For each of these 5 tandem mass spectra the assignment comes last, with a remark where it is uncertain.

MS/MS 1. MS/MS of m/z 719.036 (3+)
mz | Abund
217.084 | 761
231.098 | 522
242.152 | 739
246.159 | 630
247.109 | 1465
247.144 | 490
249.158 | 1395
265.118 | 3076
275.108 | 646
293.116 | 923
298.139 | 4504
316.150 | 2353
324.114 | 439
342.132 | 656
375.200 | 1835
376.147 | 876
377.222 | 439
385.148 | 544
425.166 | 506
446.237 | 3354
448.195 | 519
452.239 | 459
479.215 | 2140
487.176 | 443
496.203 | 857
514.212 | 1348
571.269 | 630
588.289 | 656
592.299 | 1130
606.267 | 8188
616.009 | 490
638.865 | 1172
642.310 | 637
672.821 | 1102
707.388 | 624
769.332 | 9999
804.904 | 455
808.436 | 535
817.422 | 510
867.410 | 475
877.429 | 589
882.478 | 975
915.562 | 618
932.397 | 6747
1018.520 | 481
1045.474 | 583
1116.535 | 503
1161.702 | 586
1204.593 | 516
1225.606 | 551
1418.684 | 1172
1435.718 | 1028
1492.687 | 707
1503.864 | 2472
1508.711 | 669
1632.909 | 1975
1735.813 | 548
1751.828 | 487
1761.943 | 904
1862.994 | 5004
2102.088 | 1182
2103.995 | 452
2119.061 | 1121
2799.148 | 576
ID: EYTEENIDFVAKGVSNLVK (confidence 90%)
PTMs: none; Intensity explained: 21%; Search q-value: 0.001
Assignments:
y9	915.562
y11	1161.702
y12(2+)	638.865
y14	1503.864
y15	1632.909
y16	1761.943
y17	1862.994
b2	293.116
y15-NH3(2+)	808.436
b2-H2O	275.108
b3-H2O	376.147
a2	265.118

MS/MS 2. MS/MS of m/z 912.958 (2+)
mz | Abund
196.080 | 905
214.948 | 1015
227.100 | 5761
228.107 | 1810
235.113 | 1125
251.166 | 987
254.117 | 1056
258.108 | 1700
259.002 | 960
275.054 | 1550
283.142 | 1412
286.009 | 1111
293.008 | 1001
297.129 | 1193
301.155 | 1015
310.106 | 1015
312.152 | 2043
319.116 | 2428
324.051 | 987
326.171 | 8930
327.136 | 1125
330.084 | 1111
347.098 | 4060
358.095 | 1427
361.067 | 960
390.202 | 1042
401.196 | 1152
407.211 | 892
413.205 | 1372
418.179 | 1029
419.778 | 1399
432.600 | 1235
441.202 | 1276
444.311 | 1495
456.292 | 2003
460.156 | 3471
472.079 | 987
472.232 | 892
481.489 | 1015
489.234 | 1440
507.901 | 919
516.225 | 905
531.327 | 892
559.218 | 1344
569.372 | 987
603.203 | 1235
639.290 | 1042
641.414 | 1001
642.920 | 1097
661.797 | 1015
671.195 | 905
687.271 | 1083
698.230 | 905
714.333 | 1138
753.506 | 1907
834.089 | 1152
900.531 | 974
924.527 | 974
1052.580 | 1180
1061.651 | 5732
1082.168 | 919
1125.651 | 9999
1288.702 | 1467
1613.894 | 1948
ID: AASAKIESSVESQFSAGR (confidence 50%)
Assignments:
y4	390.202
b4	301.155
b4-H2O	283.142

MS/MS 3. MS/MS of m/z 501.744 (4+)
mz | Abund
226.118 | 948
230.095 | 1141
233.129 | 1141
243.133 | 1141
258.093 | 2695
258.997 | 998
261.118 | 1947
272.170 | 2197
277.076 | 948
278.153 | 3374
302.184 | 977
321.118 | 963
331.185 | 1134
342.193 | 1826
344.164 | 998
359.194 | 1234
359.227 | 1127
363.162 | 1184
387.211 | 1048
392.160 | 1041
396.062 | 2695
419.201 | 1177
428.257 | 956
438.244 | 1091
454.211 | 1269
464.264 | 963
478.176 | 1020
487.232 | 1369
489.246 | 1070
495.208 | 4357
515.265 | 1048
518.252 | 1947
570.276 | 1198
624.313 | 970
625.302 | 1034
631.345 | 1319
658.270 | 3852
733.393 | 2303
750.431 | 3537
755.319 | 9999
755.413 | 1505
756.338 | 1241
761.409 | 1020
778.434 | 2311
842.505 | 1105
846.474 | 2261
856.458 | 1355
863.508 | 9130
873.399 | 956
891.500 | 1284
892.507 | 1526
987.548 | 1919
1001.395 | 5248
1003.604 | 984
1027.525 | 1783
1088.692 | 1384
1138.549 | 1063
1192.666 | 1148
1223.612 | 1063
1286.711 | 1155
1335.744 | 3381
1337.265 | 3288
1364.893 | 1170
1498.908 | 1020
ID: KGGKPYFIPC(cam)TPYGC(cam)MK (confidence 90%)
PTMs: carbamidomethylation on C10 and carbamidomethylation on C15; Intensity explained: 35%; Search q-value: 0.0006
Assignments:
y2	278.153
y4	495.208
y5	658.270
y6	755.319
b6	631.345
b7	778.434
b8	891.500
y4-NH3	478.176
b3-NH3	226.118
b7-NH3	761.409
a7	750.431
a8	863.508

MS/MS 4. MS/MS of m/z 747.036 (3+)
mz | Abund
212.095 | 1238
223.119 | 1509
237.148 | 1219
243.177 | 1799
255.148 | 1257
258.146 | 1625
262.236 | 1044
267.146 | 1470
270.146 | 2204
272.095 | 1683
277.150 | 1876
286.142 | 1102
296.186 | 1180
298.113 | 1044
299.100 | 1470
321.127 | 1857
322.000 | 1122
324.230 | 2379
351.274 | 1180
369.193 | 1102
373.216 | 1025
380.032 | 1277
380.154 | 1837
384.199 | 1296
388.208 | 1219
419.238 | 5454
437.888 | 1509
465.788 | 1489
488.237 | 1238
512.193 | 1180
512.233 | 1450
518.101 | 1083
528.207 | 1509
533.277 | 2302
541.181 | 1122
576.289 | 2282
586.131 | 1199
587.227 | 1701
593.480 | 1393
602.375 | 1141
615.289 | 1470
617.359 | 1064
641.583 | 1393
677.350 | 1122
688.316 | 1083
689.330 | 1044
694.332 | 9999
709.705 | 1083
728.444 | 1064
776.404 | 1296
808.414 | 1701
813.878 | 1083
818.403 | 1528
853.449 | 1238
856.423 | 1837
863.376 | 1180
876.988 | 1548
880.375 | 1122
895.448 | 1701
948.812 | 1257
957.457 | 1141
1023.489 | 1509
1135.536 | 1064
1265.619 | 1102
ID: GTVSDDISSLLQESLGSMPFR (confidence 90%)
PTMs: none; Intensity explained: 24%; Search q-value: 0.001
Assignments:
y3	419.238
y6	694.332
y9	1023.489
y10(2+)	576.289
y14(2+)	776.404
b3	258.146
b7	688.316
b10-H2O	957.457

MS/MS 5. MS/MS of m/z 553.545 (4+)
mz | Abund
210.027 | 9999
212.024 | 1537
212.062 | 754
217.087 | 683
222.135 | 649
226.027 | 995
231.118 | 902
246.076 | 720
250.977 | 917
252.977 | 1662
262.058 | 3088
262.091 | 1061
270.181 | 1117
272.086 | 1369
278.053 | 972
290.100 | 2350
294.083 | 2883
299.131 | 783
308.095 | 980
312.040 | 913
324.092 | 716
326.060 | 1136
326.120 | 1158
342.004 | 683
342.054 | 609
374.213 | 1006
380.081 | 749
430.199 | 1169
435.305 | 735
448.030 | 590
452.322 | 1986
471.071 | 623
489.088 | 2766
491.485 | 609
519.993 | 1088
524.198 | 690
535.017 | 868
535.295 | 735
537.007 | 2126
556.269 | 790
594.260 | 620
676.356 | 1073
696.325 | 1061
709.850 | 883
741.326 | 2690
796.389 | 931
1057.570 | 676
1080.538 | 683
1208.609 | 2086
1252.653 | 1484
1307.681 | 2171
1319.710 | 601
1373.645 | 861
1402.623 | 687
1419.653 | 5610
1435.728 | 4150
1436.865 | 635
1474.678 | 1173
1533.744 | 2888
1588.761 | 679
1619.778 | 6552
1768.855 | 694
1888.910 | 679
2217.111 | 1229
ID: KIPLLGPTLEDHTPPEDKPN (confidence 30%)
Assignments:
y7	796.389
y12(2+)	696.325
b4	452.322
y12-H2O	1373.645
y13-H2O	1474.678
b4-NH3	435.305

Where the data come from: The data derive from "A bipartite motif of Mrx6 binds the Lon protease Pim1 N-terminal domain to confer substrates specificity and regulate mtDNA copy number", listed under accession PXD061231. The sample material stems from Saccharomyces cerevisiae. The study asks how the Pet20-domain protein Mrx6, with Pet20 and Mam33, regulates mitochondrial DNA copy number in budding yeast through the Lon protease Pim1. Mitochondrial proteomes and immunoprecipitates from wild-type and mutant strains were analysed by LC-MS/MS to find proteins stabilised when the Mrx6-Pim1 interaction is lost. Enzyme used for proteolysis: trypsin. The peptides were measured on impact II. Processing: isotope clusters collapsed and converted to charge 1; other peaks left as measured.